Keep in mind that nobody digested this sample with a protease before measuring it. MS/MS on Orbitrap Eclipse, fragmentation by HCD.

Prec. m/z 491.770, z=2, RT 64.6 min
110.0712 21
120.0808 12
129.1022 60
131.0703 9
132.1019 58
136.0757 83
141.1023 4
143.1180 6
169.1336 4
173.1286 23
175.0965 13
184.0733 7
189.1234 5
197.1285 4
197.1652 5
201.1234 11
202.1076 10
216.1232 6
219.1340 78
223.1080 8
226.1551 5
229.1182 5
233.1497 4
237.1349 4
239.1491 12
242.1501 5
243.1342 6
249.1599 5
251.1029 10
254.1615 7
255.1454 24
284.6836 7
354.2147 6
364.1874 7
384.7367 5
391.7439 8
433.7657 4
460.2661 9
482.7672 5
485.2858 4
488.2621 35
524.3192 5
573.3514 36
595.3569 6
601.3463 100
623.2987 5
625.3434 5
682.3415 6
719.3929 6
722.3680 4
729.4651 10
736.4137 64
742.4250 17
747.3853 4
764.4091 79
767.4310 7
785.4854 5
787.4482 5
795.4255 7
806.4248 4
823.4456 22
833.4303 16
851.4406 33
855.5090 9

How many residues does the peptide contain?
8 residues in total.

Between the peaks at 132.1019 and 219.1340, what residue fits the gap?
The step is 87.0321; serine (S) has residue mass 87.0320 and matches it.

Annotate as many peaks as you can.
y1 132.1019, y2 219.1340, b2 254.1615, b4 488.2621, b5 601.3463, b6 764.4091, b7 851.4406, y2-18 201.1234, y3-18 364.1874, b2-17 237.1349, b6-17 747.3853, b7-18 833.4303, a4 460.2661, a5 573.3514, a6 736.4137, a7 823.4456, precursor-18^2 482.7672, int(YS-28) 223.1080, int(YS) 251.1029, imm. Y 136.0757

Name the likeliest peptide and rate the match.
RPAYLYSL
Chance of being right: 0.98
Probably co-isolated: KLFAGLVHV, 2+, precursor 492.30. Ions: y2 255.1454, y3 354.2147, y5 524.3192, y6 595.3569, b7 729.4651, y7 742.4250, y8 855.5090